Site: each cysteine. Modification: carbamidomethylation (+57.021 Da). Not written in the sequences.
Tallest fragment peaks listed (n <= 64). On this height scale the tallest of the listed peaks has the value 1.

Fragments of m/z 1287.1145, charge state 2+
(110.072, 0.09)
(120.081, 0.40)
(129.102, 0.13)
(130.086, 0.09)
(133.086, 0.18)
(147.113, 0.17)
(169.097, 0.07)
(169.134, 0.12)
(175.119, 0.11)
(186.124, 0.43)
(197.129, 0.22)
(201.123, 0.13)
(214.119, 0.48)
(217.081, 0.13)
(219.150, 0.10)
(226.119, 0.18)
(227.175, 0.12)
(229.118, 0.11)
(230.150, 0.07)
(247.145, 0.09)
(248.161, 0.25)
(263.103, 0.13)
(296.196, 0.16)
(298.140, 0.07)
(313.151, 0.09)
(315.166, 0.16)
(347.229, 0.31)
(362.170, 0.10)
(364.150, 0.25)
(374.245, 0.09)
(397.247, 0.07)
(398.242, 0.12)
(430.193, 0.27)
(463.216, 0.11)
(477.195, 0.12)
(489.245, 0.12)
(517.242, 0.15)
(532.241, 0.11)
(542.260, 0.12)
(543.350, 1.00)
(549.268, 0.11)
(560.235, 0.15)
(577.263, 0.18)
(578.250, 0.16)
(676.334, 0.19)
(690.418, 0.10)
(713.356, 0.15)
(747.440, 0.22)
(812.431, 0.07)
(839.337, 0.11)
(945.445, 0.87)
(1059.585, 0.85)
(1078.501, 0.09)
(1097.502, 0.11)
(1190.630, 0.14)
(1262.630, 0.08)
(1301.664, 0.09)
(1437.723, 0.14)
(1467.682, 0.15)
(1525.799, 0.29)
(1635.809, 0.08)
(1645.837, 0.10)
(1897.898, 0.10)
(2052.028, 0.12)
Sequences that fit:
1. NVTDFVDFDTTQMPSQGFPVVTK [confident, 99%]
Calculated monoisotopic mass: 2572.2156 Da; Share of listed intensity explained: 67%; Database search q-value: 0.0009; Observed mass: 2572.214 Da
Peaks accounted for: imm F = 120.081, y1-18 = 129.102, y1-17 = 130.086, y1 = 147.113, internal PV-28 = 169.134, a2 = 186.124, internal PV = 197.129, internal VT = 201.123, b2 = 214.119, internal TD = 217.081, internal FV-28 = 219.150, y2-18 = 230.150, internal FV = 247.145, y2 = 248.161, internal DF = 263.103, internal PVV = 296.196, b3-17 = 298.140, internal PSQ = 313.151, b3 = 315.166, y3 = 347.229, internal DFV = 362.170, internal TDF = 364.150, internal PVVT = 397.247, b4 = 430.193, internal VTDF = 463.216, internal DFVD = 477.195, internal PSQGF = 517.242, y5 = 543.350, a5 = 549.268, b5-17 = 560.235, b5 = 577.263, b6 = 676.334, y6 = 690.418, y7 = 747.440, y10 = 1059.585, y11 = 1190.630, y12-17 = 1301.664, y15 = 1635.809, y17 = 1897.898

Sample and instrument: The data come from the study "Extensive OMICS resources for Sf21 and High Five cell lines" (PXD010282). Organisms in this study: Spodoptera frugiperda and Trichoplusia ni. Conditions of this sample: strain: Sf21; material: cells; extract: tryptic peptides, high pH reversed-phase prefractionated; method: MaxQuant Andromeda peak list, HCD FTMS. Digestion protease: trypsin. Processing: isotope clusters collapsed and converted to charge 1; other peaks left as measured.